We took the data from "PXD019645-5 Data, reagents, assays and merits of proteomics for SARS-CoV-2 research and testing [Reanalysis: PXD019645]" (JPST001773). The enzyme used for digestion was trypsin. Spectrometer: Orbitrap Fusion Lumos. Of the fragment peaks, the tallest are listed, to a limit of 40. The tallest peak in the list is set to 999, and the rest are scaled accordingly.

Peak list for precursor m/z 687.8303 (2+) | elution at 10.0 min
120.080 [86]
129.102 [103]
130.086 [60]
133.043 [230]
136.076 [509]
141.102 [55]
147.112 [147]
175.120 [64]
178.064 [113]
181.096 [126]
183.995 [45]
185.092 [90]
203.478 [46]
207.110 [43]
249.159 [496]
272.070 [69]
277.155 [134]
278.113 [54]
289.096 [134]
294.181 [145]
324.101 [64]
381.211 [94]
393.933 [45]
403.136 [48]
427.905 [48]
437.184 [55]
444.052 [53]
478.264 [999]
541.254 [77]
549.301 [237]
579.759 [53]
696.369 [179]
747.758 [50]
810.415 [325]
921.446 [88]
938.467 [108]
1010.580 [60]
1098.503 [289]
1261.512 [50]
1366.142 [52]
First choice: LYC[Carbamidomethyl]QNFAPSFK (confidence 99%)
Modifications: carbamidomethylation on C3
Elemental formula: C64H91N15O17S
Theoretical neutral mass: 1373.6438 Da
Mass error: +1.6 ppm
Explained intensity: 81%
Backbone bonds with an ion: 9 of 10
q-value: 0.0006
Observed mass: 1373.646 Da
Residues whose order the peaks leave open: L1-Y2
Peak identities: 147.112 is y(1) | 294.181 is y(2) | 381.211 is y(3) | 478.264 is y(4) | 549.301 is y(5) | 696.369 is y(6) | 810.415 is y(7) | 938.467 is y(8) | 1098.503 is y(9) | 277.155 is b(2) | 437.184 is b(3) | 129.102 is y(1)-H2O | 130.086 is y(1)-NH3 | 921.446 is y(8)-NH3 | 249.159 is a(2) | 185.092 is int PS | 289.096 is int C[Carbamidomethyl]Q | 324.101 is int YC[Carbamidomethyl] | 403.136 is int C[Carbamidomethyl]QN | 120.080 is Imm-F | 133.043 is Imm-C(cam) | 136.076 is Imm-Y